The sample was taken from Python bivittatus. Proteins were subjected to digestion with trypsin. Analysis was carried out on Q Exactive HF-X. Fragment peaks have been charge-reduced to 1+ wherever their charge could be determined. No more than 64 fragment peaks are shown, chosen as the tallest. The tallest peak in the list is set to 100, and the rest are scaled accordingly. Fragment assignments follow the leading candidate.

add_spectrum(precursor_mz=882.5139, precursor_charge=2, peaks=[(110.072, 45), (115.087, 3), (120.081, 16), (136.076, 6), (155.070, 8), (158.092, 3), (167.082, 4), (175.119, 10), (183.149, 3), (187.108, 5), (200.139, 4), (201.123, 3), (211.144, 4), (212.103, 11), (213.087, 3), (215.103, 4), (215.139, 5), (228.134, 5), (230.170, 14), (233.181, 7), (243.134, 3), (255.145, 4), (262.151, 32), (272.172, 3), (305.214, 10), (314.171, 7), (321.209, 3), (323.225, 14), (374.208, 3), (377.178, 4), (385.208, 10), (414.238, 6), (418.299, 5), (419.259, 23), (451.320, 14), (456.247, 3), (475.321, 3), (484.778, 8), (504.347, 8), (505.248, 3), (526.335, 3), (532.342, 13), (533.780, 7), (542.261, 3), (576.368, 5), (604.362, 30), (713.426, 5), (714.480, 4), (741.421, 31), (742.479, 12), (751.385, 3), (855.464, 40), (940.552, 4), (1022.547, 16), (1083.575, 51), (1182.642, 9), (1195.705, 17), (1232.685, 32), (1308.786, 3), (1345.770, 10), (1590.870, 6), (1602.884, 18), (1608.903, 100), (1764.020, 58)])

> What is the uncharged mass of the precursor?
Neutral mass: 1763.013 Da; formula: (m/z − 1.00728) × 2.

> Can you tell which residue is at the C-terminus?
R = arginine.

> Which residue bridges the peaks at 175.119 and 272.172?
The gap amounts to 97.053; the matching residue is proline (P) at residue mass 97.053.

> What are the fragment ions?
| m/z | ion |
|---|---|
| 120.081 | F immonium |
| 136.076 | Y immonium |
| 158.092 | y1-17 |
| 175.119 | y1 |
| 255.145 | y2-17 |
| 272.172 | y2 |
| 305.214 | cleaved tag |
| 419.259 | b1 |
| 504.347 | a2 |
| 532.342 | b2 |
| 714.480 | a4 |
| 742.479 | b4 |
| 1022.547 | y8 |
| 1232.685 | y10 |
| 1764.020 | precursor |

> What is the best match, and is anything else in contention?
[TMTpro]-NLPIPIYMVFPR
Estimated confidence: 0.99
Other candidates: nothing close

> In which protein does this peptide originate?
Vacuolar protein sorting-associated protein 26C (VPS26C, A0A9F5IL42), residues 254 to 265.